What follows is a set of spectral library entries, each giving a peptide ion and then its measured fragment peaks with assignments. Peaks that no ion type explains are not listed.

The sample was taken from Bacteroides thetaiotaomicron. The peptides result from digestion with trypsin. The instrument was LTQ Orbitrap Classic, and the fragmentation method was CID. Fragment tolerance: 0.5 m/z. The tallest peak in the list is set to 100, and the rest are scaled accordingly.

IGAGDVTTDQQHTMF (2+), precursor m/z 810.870
396.19 21 b5-H2O
414.25 12 b5
495.27 11 b6-H2O
517.29 6 y4-H2O
535.33 12 y4
596.35 15 b7-H2O
614.30 6 b7
663.03 63 b13++
681.43 8 y12-H2O++
690.40 26 y12++
725.95 11 y13++
728.50 100 b14++
745.41 5 y14-H2O++
754.51 11 y14++
773.40 13 y6-H2O
791.42 28 y6
801.96 89 parent-H2O++
830.41 28 b9
906.43 27 y7
907.44 6 y7 isotope
958.53 6 b10
989.52 8 y8-H2O
1007.44 43 y8
1008.45 6 y8 isotope
1086.47 13 b11
1090.47 17 y9-H2O
1108.48 90 y9
1109.57 18 y9 isotope
1189.55 9 y10-H2O
1207.56 40 y10
1208.59 6 y10 isotope
1223.55 21 b12
1322.54 8 y11
1324.68 8 b13
1379.58 8 y12
Estimated confidence: secure